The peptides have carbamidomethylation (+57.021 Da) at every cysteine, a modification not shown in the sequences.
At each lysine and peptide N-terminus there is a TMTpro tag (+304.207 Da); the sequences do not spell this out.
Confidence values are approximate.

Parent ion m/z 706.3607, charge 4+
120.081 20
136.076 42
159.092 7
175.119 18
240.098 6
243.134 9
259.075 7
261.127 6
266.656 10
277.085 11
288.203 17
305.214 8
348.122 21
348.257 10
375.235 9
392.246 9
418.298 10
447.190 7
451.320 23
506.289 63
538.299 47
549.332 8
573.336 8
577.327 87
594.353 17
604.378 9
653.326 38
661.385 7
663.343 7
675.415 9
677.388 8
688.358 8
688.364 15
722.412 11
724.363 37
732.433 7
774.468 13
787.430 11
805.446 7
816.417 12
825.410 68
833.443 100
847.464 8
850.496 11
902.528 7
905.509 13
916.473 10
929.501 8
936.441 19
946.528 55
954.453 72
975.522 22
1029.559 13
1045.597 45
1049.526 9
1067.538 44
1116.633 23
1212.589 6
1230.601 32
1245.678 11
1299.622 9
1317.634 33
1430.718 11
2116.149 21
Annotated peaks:
y1+ +R	175.119
y2+ +I	288.203
y3+ +S	375.235
y4+ +Y	538.299
y5+ +D	653.326
y6+ +A	724.363
y7+ +T	825.410
y8+ +E	954.453
y9+ +L	1067.538
y10+ +Y	1230.601
y11+ +S	1317.634
y12+ +L	1430.718
b1+ +S	392.246
b2+ +N	506.289
b3+ +A	577.327
b5+ +QQ	833.443
b6+ +I	946.528
b7+ +V	1045.597
b8+ +A	1116.633
b9+ +E	1245.678
y8-H2O+	936.441
y9-H2O+	1049.526
y10-H2O+	1212.589
y11-H2O+	1299.622
b4-NH3+	688.358
b5-NH3+	816.417
b6-NH3+	929.501
a3+	549.332
a5+	805.446
internal-LE	243.134
internal-EM(ox)-H2O	259.075
internal-M(ox)L	261.127
internal-EM(ox)	277.085
internal-AEM(ox)	348.122
internal-VAEM(ox)	447.190
imm(Y)	136.076
tag ion	305.214
Suggested sequence: SNAQQIVAEM(ox)LSYLETADYSIR
Assignment confidence: confident, 99%
Intensity explained: 77%
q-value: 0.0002
Organism: Rattus norvegicus
Precursor neutral mass: 2821.414 Da

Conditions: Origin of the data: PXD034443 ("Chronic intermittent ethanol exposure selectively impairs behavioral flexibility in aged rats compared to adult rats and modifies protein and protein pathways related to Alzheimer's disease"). Sample: Rattus norvegicus. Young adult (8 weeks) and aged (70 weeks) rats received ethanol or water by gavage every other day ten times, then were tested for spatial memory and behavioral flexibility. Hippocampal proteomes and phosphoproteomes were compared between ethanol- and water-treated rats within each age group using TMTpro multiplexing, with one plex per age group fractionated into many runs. Conditions of this sample: material: hippocampus; time: aged (70 weeks old at start); tmt mix: ethanol gavage and water gavage rats; fraction: 24. Protease used: trypsin. Tandem mass spectra were obtained on Q Exactive HF.